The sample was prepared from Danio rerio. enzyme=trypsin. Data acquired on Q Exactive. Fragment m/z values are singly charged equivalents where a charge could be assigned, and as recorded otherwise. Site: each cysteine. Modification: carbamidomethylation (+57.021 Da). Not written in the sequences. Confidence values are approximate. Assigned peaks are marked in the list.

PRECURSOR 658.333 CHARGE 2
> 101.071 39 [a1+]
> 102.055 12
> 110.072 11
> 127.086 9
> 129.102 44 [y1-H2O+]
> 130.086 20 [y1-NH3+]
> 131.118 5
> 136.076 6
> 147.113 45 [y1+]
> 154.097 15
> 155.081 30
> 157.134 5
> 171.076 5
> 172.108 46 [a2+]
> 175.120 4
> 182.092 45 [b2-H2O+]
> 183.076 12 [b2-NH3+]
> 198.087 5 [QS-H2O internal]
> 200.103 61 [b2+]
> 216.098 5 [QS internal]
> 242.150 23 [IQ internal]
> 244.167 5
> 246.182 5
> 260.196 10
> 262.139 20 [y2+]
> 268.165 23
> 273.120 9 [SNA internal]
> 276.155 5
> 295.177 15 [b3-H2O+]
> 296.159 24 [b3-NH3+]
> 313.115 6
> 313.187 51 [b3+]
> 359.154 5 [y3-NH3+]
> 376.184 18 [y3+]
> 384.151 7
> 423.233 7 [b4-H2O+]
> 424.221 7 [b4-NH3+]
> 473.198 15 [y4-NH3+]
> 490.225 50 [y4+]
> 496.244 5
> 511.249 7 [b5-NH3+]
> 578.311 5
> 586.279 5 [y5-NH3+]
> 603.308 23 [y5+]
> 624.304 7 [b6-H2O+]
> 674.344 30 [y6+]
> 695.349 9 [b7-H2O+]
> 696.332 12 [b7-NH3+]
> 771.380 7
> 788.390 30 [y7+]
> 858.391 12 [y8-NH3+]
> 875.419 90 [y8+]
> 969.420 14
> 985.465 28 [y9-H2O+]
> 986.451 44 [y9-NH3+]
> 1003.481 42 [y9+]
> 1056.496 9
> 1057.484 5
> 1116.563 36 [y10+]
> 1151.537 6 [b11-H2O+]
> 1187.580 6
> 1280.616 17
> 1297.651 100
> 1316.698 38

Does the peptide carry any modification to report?
Negative.

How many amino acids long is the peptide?
Residue count: 12.

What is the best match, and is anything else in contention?
- QAIQSNALNNDK - almost certain

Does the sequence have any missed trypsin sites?
No, none.

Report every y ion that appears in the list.
y1, y2, y3, y4, y5, y6, y7, y8, y9 and y10.

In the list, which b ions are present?
b2 and b3.